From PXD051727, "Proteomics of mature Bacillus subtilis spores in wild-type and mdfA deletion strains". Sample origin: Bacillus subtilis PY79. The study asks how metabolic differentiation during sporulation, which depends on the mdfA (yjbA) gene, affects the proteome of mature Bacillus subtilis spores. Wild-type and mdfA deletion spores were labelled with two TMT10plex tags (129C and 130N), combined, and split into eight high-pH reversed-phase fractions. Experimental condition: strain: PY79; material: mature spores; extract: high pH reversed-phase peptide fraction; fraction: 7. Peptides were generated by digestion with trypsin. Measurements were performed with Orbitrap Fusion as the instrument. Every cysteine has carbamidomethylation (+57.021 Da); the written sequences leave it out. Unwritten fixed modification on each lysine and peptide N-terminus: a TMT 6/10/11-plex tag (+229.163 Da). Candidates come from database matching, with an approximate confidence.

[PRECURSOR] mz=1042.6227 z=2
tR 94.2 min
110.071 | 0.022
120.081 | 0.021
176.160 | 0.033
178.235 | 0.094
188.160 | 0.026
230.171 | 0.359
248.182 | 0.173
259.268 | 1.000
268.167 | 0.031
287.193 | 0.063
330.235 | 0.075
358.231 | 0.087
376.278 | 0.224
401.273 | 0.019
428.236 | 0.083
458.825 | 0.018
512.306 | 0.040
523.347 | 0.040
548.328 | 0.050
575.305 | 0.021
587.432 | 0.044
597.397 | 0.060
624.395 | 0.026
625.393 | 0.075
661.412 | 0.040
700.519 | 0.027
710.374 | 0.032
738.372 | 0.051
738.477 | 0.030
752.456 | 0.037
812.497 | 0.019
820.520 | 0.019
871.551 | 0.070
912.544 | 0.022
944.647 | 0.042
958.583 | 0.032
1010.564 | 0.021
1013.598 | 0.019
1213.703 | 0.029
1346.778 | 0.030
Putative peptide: GAPGLISSTLSPILGDK (99%)
PTMs: only the fixed ones | Theoretical neutral mass: 2083.2295 Da | Precursor mass error: +0.7 ppm | Explained intensity: 42% | Backbone bonds with an ion: 12 of 16 | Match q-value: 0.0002
Peak identities: whole tag = 230.171 | internal PGL = 268.167 | b1 = 287.193 | a2 = 330.235 | b2 = 358.231 | y1 = 376.278 | b4 = 512.306 | y3 = 548.328 | a5 = 597.397 | b5 = 625.393 | y4 = 661.412 | b6 = 738.477 | y6 = 871.551 | b8 = 912.544 | y7 = 958.583 | b9 = 1013.598 | b11 = 1213.703 | y11 = 1346.778